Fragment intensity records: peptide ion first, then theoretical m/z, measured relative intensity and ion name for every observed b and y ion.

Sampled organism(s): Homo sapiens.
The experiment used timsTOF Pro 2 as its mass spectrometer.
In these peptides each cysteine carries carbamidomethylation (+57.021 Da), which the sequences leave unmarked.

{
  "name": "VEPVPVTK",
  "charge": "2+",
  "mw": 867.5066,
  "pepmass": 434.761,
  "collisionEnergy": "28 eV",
  "mz": [229.118, 444.282, 543.350, 640.403, 769.445],
  "abundance": [99, 83, 67, 100, 30],
  "ann": ["b2", "y4", "y5", "y6", "y7"]
}

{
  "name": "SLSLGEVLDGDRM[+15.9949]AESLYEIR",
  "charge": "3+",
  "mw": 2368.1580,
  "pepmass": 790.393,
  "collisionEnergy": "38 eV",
  "mz": [288.155, 455.237, 458.261, 580.309, 642.324, 728.348, 842.404, 909.468, 956.459, 984.970, 1041.488, 1041.512, 1085.028],
  "abundance": [64, 95, 57, 49, 62, 100, 20, 49, 66, 64, 75, 54, 98],
  "ann": ["b3", "y7(2+)", "b5", "y4", "y10(2+)", "y12(2+)", "y14(2+)", "y7", "y16(2+)", "y17(2+)", "b19(2+)", "y18(2+)", "y19(2+)"]
}

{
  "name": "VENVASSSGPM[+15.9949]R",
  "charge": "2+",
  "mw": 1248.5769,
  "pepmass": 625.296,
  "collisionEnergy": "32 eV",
  "mz": [343.161, 476.229, 650.293, 737.325, 808.362, 907.430, 1021.473],
  "abundance": [45, 44, 66, 100, 43, 12, 45],
  "ann": ["b3", "y4", "y6", "y7", "y8", "y9", "y10"]
}